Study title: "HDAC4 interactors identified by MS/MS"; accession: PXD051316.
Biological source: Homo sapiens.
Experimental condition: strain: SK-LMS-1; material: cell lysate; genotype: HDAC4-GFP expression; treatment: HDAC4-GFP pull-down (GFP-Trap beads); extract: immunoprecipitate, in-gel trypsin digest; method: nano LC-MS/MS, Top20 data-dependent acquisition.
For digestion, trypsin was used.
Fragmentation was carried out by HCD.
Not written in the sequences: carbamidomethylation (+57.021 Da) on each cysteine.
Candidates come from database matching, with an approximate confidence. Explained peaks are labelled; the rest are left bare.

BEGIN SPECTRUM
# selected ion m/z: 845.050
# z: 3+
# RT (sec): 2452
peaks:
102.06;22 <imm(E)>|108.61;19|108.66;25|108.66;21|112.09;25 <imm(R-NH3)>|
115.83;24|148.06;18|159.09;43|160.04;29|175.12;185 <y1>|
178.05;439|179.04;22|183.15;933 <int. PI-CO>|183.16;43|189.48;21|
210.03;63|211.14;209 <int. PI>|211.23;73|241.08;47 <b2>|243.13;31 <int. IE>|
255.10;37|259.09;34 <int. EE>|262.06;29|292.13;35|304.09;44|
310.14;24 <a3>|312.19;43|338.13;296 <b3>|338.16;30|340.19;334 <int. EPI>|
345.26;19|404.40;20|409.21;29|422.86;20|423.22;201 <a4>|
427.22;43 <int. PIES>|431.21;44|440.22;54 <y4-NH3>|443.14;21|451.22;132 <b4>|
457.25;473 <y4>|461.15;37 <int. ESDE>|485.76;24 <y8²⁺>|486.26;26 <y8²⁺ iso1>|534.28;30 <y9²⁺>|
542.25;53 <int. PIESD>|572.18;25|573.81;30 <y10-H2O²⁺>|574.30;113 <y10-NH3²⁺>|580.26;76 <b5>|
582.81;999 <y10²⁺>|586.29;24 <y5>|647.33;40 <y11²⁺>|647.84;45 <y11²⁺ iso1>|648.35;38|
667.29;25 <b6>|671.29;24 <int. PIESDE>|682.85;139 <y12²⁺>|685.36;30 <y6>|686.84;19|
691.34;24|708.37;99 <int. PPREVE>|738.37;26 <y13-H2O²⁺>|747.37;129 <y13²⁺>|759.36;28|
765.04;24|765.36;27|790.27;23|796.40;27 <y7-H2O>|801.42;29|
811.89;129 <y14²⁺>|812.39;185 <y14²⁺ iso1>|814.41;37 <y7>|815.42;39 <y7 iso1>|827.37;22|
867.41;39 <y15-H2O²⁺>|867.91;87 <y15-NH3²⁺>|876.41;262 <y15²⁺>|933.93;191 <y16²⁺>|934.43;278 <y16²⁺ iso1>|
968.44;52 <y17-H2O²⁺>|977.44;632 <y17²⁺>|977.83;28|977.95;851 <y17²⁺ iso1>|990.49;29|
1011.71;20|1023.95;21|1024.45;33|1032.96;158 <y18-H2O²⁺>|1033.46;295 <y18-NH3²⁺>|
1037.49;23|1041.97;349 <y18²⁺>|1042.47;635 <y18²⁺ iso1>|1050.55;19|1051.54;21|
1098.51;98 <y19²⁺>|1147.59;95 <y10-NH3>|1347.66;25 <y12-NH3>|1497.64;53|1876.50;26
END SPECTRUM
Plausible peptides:
1) (-17.03)-QEPIESDEEEAEPPREVEPGQR: 99%
Modifications: cyclisation to pyroglutamate on the N-terminus | Chemical formula: C105H161N29O44 | Calculated monoisotopic mass: 2532.1252 Da | From protein: Histone deacetylase 4 (HDAC4, P56524) | Residues: 560-581 | Stretches of unproven order: Q1-E2, P19-Q21